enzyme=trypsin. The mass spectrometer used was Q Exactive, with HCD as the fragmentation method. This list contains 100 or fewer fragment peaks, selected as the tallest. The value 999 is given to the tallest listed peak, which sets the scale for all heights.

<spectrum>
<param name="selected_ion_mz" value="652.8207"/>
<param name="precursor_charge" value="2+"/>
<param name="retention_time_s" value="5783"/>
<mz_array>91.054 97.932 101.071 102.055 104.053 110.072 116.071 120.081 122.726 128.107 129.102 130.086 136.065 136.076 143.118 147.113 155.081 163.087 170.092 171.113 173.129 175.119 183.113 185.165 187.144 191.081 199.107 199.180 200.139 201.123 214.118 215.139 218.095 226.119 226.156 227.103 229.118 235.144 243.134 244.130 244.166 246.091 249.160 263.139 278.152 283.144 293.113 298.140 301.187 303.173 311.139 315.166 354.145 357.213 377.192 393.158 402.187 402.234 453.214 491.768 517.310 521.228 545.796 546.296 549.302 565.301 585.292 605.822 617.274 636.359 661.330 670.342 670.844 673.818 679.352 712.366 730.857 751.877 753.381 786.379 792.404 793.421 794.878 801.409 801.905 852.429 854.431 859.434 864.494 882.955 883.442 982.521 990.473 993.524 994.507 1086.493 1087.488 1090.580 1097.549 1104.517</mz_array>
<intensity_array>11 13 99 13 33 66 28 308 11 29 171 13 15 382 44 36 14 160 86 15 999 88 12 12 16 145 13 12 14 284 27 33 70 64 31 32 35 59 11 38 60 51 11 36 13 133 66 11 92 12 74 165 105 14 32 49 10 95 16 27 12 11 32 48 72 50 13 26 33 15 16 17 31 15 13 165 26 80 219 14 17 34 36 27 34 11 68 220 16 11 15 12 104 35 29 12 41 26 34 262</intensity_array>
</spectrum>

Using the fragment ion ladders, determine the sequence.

The precursor m/z of 652.8207 at charge 2+ translates to a neutral mass of 1303.627 Da.

y series, read from the C-terminus, beginning at water plus a proton (19.018):
y1 147.113: +128.095 = K
y2 244.166: +97.053 = P
y3 301.187: +57.021 = G
y4 402.234: +101.047 = T
y5 549.302: +147.068 = F
y6 712.366: +163.064 = Y
y7 859.434: +147.068 = F
y8 990.473: +131.039 = M
y9 1104.517: +114.044 = N
Last y ion to MH+: 200.12 = a gap that may be L/I + S, or T + V (this step gives no order)

b ions, from the N-terminus, starting at a proton (1.007):
b2 201.123: +200.116 = a gap that may be L/I + S, or T + V (this step gives no order)
b3 315.166: +114.043 = N

Reading, N- to C-terminus: <gap 200.116>NMFYFTGPK (unresolved stretches are given as masses).

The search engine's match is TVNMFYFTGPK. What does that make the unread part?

200.116 Da is TV, whose residues add up to 200.116.
Total: 1303.627 Da calculated, 1303.627 Da from the precursor.

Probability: 0.99
Peak assignments: {"147.113": "y1+ +K", "244.166": "y2+ +P", "301.187": "y3+ +G", "402.234": "y4+ +T", "549.302": "y5+ +F", "712.366": "y6+ +Y", "859.434": "y7+ +F", "990.473": "y8+ +M", "1104.517": "y9+ +N", "201.123": "b2+ +TV", "315.166": "b3+ +N", "129.102": "y1-H2O+", "130.086": "y1-NH3+", "226.156": "y2-H2O+", "1087.488": "y9-NH3+", "183.113": "b2-H2O+", "298.140": "b3-NH3+", "173.129": "a2+", "155.081": "internal GP", "214.118": "internal VN", "218.095": "internal NM-CO", "246.091": "internal NM", "283.144": "internal FY-CO", "311.139": "internal FY", "393.158": "internal NMF", "104.053": "imm M", "120.081": "imm F", "136.076": "imm Y"}